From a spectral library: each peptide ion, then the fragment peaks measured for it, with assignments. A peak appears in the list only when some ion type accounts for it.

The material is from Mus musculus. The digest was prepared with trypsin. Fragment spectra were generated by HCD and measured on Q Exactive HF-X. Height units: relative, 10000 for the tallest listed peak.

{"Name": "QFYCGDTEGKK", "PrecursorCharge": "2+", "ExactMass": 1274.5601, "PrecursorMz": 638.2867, "x": [101.071, 101.108, 120.081, 129.102, 130.087, 136.076, 147.113, 186.124, 239.085, 248.139, 258.122, 259.107, 267.080, 275.207, 276.134, 315.167, 332.228, 421.188, 422.168, 439.200, 443.258, 461.270, 500.724, 525.182, 544.308, 562.321, 629.280, 696.245, 734.370, 837.376, 1000.444], "y": [597, 394, 1284, 9712, 1323, 10000, 2937, 2375, 773, 3438, 2437, 503, 1180, 667, 1350, 328, 1837, 431, 782, 458, 378, 437, 1077, 715, 427, 2042, 5557, 768, 3110, 6094, 4758], "label": ["a1", "imm. K", "imm. F", "y1-H2O", "y1-NH3", "imm. Y", "y1", "int(GK)", "int(YC-CO)", "a2", "b2-H2O", "b2-NH3", "int(YC)", "y2", "b2", "int(EGK)", "y3", "b3-H2O", "b3-NH3", "b3", "y4-H2O", "y4", "y9^2+", "b4-NH3", "y5-H2O", "y5", "precursor-H2O^2+", "b6-H2O", "y7", "y8", "y9"]}
Confidence: 99%